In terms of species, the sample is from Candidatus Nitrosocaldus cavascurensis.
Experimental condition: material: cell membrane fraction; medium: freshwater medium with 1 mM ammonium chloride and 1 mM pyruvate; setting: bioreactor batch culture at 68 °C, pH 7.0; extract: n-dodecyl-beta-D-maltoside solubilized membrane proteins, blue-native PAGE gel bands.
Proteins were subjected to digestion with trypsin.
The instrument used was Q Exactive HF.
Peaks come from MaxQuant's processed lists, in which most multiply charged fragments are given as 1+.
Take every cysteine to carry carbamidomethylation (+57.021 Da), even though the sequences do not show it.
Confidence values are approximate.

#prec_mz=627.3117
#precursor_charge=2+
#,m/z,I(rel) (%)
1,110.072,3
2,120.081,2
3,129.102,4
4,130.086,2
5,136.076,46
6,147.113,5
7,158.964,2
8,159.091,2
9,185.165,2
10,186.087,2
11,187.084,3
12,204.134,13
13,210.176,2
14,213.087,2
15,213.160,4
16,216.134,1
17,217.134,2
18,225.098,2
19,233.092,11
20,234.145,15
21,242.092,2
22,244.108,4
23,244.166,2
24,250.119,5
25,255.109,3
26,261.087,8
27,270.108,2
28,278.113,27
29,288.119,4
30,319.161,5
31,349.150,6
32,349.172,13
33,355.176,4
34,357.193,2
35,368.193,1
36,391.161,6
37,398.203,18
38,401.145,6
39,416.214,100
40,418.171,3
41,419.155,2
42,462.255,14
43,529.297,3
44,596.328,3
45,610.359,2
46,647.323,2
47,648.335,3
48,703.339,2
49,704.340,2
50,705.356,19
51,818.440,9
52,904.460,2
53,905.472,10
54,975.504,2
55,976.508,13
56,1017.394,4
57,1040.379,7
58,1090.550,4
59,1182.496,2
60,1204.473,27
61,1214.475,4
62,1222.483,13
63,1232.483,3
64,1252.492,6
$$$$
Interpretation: YNASIGWIDSK [99%]
Cleavages seen: 10 of 10
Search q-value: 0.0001
Protein match: Peptide/opine/nickel ABC uptake transporter, substrate-binding protein (NCAV_0776, A0A2K5AQR5)
Residues: 639-649
Organism: Candidatus Nitrosocaldus
Precursor neutral mass: 1252.609 Da
Annotation: imm(Y) at 136.08, b2 at 278.11, y6 at 705.36, y2 at 234.15, y4 at 462.26, y9 at 976.51, y3 at 349.17, y7 at 818.44, b2-NH3 at 261.09, b3 at 349.15, y1 at 147.11, a2 at 250.12, y1-H2O at 129.10, y10 at 1090.55, internal GW at 244.11, b4-H2O at 418.17, y5 at 648.34, internal IGW at 357.19, internal NA at 186.09, imm(W) at 159.09, b4-NH3 at 419.16, y1-NH3 at 130.09, y2-H2O at 216.13